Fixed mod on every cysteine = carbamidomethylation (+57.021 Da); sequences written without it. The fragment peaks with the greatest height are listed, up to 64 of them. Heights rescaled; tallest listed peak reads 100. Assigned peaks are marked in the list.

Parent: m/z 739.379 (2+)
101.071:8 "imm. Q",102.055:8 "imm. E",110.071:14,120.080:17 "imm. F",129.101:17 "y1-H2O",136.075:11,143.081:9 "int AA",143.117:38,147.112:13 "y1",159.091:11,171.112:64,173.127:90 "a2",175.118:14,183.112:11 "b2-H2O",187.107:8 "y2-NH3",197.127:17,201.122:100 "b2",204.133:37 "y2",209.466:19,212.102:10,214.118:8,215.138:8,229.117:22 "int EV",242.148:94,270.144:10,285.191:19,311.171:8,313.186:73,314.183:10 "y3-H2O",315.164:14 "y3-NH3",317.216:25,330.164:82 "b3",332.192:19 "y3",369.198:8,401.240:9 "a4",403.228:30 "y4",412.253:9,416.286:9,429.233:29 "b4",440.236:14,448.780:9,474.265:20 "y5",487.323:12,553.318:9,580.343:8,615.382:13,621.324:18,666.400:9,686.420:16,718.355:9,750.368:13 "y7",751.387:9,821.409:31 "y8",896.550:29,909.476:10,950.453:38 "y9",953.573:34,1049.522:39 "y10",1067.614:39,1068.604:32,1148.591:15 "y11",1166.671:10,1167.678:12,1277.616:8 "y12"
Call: SLEVVEAEFAAQGK
Chance of being right: 0.99
Other candidates: none
Calculated mass: 1476.7460 Da | Intensity explained: 48% | Bonds covered: 11 of 13 | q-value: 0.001 | Precursor neutral mass: 1476.743 Da | Order not shown by the fragments: S1-L2, E8-F9

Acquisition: The proteins had been digested by trypsin. Acquired on Q Exactive HF-X.